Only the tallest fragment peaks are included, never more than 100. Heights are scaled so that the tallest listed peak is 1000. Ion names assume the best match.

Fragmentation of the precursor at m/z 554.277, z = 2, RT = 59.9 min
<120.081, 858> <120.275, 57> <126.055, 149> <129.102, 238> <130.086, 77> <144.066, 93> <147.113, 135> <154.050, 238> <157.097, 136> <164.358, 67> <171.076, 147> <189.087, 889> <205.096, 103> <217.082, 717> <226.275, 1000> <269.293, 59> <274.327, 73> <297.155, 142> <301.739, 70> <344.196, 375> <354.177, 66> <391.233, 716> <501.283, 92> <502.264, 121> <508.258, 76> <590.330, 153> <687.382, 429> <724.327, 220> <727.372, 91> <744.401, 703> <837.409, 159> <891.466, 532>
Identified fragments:
147.113,y1 +K
391.233,y3 +PF
590.330,y5 +AQ
687.382,y6 +P
344.196,y6 2+
744.401,y7 +G
891.466,y8 +F
217.082,b2 +SE
129.102,y1-H2O
130.086,y1-NH3
501.283,y4-H2O
502.264,y4-NH3
727.372,y7-NH3
189.087,a2
205.096,internal FG
297.155,internal PAQ
354.177,internal GPAQ
120.081,immonium F
Candidates:
1. SEFGPAQPFK: 0.99
Modifications: none; Molecular formula: C52H74N12O15; Intensity explained: 72%; Source protein: Adenosylhomocysteinase (CHLRE_03g204250v5, A8IXE0); Protein positions: 43-52; Protein's organism: Chlamydomonas reinhardtii; Neutral mass: 1106.539 Da

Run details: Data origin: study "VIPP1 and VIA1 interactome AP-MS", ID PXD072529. Species listed for the study: Synechocystis sp. PCC 6803 and Chlamydomonas reinhardtii. Sample conditions: extract: co-immunoprecipitation eluate, in-gel trypsin digest. Peptides were generated by digestion with trypsin. Fragmentation technique: HCD.